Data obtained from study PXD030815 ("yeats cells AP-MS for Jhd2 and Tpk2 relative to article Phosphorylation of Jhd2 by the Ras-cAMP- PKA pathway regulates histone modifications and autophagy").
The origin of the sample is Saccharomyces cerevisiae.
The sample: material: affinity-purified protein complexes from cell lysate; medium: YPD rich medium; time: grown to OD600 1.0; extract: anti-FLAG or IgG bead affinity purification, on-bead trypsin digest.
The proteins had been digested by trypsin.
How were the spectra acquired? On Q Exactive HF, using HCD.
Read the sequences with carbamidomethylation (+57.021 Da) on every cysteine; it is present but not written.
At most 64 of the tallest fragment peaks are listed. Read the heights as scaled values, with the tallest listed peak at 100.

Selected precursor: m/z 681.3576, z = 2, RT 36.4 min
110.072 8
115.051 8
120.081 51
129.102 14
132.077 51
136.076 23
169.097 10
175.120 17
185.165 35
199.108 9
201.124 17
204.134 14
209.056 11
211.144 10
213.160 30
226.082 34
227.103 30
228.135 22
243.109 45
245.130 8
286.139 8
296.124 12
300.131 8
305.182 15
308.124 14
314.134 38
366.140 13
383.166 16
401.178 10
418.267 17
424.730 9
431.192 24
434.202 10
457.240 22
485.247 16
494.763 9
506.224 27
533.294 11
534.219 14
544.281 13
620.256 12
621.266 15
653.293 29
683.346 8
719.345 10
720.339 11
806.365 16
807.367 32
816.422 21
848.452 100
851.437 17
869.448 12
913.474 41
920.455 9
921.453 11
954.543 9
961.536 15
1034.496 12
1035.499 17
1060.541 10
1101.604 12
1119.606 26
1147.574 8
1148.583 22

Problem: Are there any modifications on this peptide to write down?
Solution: No modification to report.

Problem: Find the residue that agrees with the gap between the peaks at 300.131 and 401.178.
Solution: Spacing 101.047 -> threonine (T), residue mass 101.048.

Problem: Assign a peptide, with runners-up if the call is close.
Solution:
#1 NQGTLPAFDLTGK	firm, 99%

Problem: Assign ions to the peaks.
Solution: 120.081 (immonium F), 129.102 (y1-18), 204.134 (y2), 226.082 (b2-17), 243.109 (b2), 300.131 (b3), 305.182 (y3), 383.166 (b4-18), 401.178 (b4), 418.267 (y4), 424.730 (y8^2), 431.192 (internal-PAFD), 533.294 (y5), 544.281 (internal-PAFDL), 848.452 (y8), 961.536 (y9), 1101.604 (y11-18), 1119.606 (y11)

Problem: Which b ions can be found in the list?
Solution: b2, b3 and b4.

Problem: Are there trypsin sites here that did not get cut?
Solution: Missed sites: 0.

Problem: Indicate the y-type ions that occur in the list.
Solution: y2, y3, y4, y5, y8, y9 and y11.

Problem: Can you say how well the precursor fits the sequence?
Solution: The deviation from the calculated m/z of 681.3566 is +1.4 ppm.